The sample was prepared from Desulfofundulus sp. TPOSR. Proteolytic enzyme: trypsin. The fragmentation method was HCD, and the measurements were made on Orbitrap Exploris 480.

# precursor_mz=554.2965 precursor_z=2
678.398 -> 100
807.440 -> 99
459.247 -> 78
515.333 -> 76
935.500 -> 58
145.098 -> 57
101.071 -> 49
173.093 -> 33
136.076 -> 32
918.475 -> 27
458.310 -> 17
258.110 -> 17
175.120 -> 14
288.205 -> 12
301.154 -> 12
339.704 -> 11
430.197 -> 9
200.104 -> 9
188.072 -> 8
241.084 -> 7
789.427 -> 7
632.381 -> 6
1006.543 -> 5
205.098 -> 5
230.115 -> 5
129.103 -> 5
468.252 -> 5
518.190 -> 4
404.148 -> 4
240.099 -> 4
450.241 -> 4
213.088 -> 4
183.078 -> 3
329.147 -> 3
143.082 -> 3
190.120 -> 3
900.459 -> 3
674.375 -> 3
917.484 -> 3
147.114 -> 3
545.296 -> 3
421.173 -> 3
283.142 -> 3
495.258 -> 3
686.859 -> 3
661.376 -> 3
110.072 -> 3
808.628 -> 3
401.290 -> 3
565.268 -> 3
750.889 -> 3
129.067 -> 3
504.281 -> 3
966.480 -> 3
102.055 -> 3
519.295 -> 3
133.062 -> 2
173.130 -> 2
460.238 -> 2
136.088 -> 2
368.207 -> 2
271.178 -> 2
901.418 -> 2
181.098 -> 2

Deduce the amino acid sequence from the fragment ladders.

The neutral mass of the precursor (m/z 554.2965, 2+) is 1106.578 Da.

Take water plus a proton (19.018) as the start and read the y series from the C-terminus:
y1 175.120: +156.102 = R
y2 288.205: +113.085 = L/I
y3 401.290: +113.085 = L/I
y4 458.310: +57.020 = G
y5 515.333: +57.023 = G
y6 678.398: +163.065 = Y
y7 807.440: +129.042 = E
y8 935.500: +128.060 = Q
y9 1006.543: +71.043 = A
Subtract the last y ion from the whole peptide (MH+): 101.04 = T

Beginning at a proton (1.007), read the b ions from the N-terminus:
b2 173.093: +172.086 = tentatively A + T, order unknown
b3 301.154: +128.061 = Q
b4 430.197: +129.043 = E

Answer: the peptide is TAQEYGGIIR, with calculated mass 1106.572 Da. Note that the steps do not separate L from I.

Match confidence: 99%
What each peak is: [(678.398, "y(6)"), (807.440, "y(7)"), (459.247, "y(8)-H2O^2+"), (515.333, "y(5)"), (935.500, "y(8)"), (145.098, "a(2)"), (101.071, "immonium Q"), (173.093, "b(2)"), (136.076, "immonium Y"), (918.475, "y(8)-NH3"), (458.310, "y(4)"), (258.110, "internal QE"), (175.120, "y(1)"), (288.205, "y(2)"), (301.154, "b(3)"), (339.704, "y(6)^2+"), (430.197, "b(4)"), (200.104, "internal AQ"), (789.427, "y(7)-H2O"), (1006.543, "y(9)"), (230.115, "internal QE-CO"), (468.252, "y(8)^2+"), (240.099, "internal QE-H2O"), (329.147, "internal AQE"), (917.484, "y(8)-H2O"), (545.296, "parent-H2O^2+"), (421.173, "internal QEY"), (283.142, "b(3)-H2O"), (495.258, "y(9)-NH3^2+"), (661.376, "y(6)-NH3"), (401.290, "y(3)"), (102.055, "immonium E"), (271.178, "y(2)-NH3")]